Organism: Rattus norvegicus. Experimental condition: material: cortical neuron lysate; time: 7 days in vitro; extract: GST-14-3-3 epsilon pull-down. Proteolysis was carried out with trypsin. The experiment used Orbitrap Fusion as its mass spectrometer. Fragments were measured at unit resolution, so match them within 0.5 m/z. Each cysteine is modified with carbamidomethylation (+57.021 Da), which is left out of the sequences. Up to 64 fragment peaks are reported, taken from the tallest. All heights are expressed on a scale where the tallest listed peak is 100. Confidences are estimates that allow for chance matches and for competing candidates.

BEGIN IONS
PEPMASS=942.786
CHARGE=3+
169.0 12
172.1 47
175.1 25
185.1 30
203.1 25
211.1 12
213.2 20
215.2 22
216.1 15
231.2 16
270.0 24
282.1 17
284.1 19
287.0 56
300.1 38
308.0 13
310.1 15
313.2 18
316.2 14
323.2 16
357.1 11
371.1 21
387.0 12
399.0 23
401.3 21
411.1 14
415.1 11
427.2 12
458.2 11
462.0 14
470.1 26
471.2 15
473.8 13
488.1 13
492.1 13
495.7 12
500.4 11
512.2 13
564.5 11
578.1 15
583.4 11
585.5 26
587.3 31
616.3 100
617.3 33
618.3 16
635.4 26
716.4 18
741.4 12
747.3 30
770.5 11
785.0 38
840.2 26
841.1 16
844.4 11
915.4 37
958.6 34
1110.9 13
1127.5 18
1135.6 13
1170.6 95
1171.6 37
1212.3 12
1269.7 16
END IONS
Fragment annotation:
1170.6,y10
287.0,b3
172.1,b2
785.0,y14^2
1171.6,y10 isotope
958.6,y8
587.3,y5
635.4,y11^2
175.1,y1
401.3,y3
716.4,y6
1269.7,y11
500.4,y4
844.4,y7
Suggested sequence: NGDVDSQEADVQPSDVPDNKESVILR
Reliability: 0.90
Also possible: none found
Molecular formula: C116H188N34O48; Bond coverage: 12 of 25; Protein: Rho GTPase-activating protein 21 (Arhgap21, A0A8I6GDA1); Order not fixed by the main ion series: N1-G2, V4-Q12, P13-D15, P17-D18